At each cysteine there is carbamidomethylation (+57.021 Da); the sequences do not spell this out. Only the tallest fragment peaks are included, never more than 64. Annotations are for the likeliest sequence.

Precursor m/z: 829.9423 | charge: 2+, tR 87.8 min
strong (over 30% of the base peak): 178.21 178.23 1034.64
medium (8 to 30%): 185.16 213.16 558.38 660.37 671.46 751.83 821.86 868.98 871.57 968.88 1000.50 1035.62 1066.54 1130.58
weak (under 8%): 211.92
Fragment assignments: 558.38 y_5, 671.46 y_6, 871.57 y_8, 1034.64 y_9
Leading candidate: MSFCVYSILGVVKR
How sure: 0.90
Modifications: only the fixed ones | Calculated monoisotopic mass: 1657.8684 Da | Share of listed intensity explained: 20% | Cleavages seen: 4 of 13 | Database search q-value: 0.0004 | Protein: Exportin-5 (XPO5, Q9HAV4) | Protein positions: 721-734 | Species: Homo sapiens | Residues whose order the peaks leave open: M1-V5, S7-I8, G10-R14

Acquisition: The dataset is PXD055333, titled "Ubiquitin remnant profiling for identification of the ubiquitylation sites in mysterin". Species: Homo sapiens. The sample: strain: HEK293T; material: cells; genotype: mysterin RING finger and RZ finger mutant (H4014N/H4509A) overexpression; extract: K-ε-GG ubiquitin remnant peptide enrichment. enzyme=trypsin. These are HCD spectra acquired on Orbitrap Fusion Lumos.